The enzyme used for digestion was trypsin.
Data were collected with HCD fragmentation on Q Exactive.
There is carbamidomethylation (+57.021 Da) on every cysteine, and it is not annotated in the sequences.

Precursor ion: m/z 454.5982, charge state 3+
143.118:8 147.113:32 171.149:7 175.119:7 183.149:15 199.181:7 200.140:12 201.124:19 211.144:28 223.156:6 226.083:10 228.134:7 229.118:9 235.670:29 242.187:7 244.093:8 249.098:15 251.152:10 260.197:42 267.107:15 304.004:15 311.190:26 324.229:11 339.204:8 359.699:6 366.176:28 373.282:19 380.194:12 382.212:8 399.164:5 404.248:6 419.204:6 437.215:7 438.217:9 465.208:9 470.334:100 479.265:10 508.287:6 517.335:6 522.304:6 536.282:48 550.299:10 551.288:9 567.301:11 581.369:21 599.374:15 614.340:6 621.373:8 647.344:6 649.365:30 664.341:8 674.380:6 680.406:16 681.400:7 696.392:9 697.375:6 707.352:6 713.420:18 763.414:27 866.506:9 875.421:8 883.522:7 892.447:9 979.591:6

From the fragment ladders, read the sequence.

Neutral precursor mass: 1360.773 Da, from m/z 454.5982 at charge 3+.

The y ions, taken from the C-terminus, build up from water plus a proton (19.018):
y1 147.113: +128.095 = K
y2 260.197: +113.084 = L/I
y3 373.282: +113.085 = L/I
y4 470.334: +97.052 = P
y5 599.374: +129.040 = E
y6 713.420: +114.046 = N
y8 883.522: +170.102 = a gap consistent with A + V, or G + L/I
Step from the final y ion to the whole peptide (MH+): 478.26 = a gap that this step does not resolve

For the b series, read from the N-terminus and start from a proton (1.007):
b2 229.118: +228.111 = a gap consistent with D + L/I, or E + V, or M + P
b3 366.176: +137.058 = H
b4 479.265: +113.089 = L/I
b5 536.282: +57.017 = G
b6 649.365: +113.083 = L/I
b7 763.414: +114.049 = N
b8 892.447: +129.033 = E

So far the sequence reads <gap 228.111>HLGLNEPLLK, with masses in place of the unread parts. L stands for leucine or isoleucine, which have the same mass.

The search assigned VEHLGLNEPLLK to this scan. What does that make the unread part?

228.111 Da is VE, whose residues add up to 228.111.
Whole peptide: calculated 1360.771 Da, measured 1360.773.

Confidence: high
Interpreted peaks: 147.11 -> y1 | 183.15 -> internal-PL-CO | 200.14 -> internal-LN-CO | 201.12 -> a2 | 211.14 -> internal-PL | 223.16 -> internal-HL-CO | 226.08 -> internal-NE-H2O | 228.13 -> internal-LN | 229.12 -> b2 | 235.67 -> y4^2+ | 242.19 -> y2-H2O | 244.09 -> internal-NE | 249.10 -> internal-EH-H2O | 251.15 -> internal-HL | 260.20 -> y2 | 267.11 -> internal-EH | 324.23 -> internal-PLL | 366.18 -> b3 | 373.28 -> y3 | 380.19 -> internal-EHL | 382.21 -> b7^2+ | 437.22 -> internal-EHLG | 438.22 -> b8-NH3^2+ | 470.33 -> y4 | 479.27 -> b4 | 508.29 -> a5 | 536.28 -> b5 | 581.37 -> y5-H2O | 599.37 -> y5 | 621.37 -> a6 | 649.37 -> b6 | 696.39 -> y6-NH3 | 713.42 -> y6 | 763.41 -> b7 | 866.51 -> y8-NH3 | 875.42 -> b8-NH3 | 883.52 -> y8 | 892.45 -> b8 | 979.59 -> y9-NH3